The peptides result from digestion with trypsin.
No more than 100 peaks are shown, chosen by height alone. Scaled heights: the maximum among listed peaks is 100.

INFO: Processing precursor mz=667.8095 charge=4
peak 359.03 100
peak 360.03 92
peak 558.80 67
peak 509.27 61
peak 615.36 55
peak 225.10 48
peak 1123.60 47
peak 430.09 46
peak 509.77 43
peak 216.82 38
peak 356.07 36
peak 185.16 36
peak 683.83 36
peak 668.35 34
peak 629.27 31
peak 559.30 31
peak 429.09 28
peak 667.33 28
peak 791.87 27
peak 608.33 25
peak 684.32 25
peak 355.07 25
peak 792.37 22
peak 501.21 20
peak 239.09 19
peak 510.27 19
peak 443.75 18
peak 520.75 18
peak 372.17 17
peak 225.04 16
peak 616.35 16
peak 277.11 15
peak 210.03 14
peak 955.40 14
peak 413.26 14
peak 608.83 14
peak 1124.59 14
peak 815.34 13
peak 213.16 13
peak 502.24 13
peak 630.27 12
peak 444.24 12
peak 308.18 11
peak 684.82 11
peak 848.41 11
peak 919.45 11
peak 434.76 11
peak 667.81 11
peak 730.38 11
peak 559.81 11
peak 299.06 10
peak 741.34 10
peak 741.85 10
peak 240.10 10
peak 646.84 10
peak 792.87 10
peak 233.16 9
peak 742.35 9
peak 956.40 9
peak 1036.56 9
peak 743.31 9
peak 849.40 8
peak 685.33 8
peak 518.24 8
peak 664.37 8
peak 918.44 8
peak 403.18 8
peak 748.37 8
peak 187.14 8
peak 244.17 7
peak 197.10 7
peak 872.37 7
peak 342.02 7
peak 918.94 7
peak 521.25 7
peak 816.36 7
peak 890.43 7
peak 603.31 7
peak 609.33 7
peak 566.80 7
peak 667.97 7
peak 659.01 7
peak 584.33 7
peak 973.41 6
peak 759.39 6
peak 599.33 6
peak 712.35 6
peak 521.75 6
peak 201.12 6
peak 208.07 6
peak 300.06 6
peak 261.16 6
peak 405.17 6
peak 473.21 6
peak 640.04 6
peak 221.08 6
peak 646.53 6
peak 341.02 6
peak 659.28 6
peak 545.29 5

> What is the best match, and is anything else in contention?
- SHFEQWGTLTDC[Trioxidation]VVMRDPNTKR, probable

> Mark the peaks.
- a_2, 197.10
- b_2, 225.10
- y_5²⁺, 308.18
- b_3, 372.17
- MRD internal, 403.18
- y_7²⁺, 443.75
- y_7²⁺ 13C, 444.24
- b_4, 501.21
- VMRD internal, 502.24
- y_8²⁺, 509.27
- y_8²⁺ 13C, 509.77
- y_8²⁺ 13C2, 510.27
- y_9²⁺, 558.80
- y_9²⁺ 13C, 559.30
- y_9²⁺ 13C2, 559.81
- y_10-H2O²⁺, 599.33
- y_10²⁺, 608.33
- y_10²⁺ 13C, 608.83
- y_5, 615.36
- b_5, 629.27
- b_5 13C, 630.27
- p⁴⁺, 667.81
- y_11²⁺, 683.83
- y_11²⁺ 13C, 684.32
- y_11²⁺ 13C2, 684.82
- y_11²⁺ 13C3, 685.33
- y_6, 730.38
- y_12²⁺, 741.34
- y_12²⁺ 13C, 741.85
- y_12²⁺ 13C2, 742.35
- y_13²⁺, 791.87
- y_13²⁺ 13C, 792.37
- y_13²⁺ 13C2, 792.87
- b_6, 815.34
- y_14²⁺, 848.41
- b_7, 872.37
- y_15-NH3²⁺, 890.43
- y_16-H2O²⁺, 918.44
- y_16-H2O²⁺ 13C, 918.94
- y_16-H2O²⁺ 13C2, 919.45
- b_8-H2O, 955.40
- b_8-H2O 13C, 956.40
- b_8, 973.41

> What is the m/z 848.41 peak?
The signal at m/z 848.41 corresponds to y_14²⁺, namely the last 14 residues (LTDCVVMRDPNTKR), charge 2+.